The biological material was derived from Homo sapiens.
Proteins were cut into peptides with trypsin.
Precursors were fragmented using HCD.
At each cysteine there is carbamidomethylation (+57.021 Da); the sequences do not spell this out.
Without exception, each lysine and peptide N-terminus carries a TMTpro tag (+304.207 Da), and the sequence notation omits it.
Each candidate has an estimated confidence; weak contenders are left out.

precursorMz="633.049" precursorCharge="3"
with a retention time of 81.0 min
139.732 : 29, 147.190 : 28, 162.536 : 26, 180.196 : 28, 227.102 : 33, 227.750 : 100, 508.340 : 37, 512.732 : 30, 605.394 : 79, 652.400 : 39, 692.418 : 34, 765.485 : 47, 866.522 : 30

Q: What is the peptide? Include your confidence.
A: TFVLTPELSPGK
ID confidence: secure, 99%

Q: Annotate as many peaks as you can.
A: y2 (508.340); y3 (605.394); y4 (692.418); b3 (652.400); b4 (765.485); b5 (866.522); int PE (227.102)

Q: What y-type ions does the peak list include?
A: y2, y3 and y4.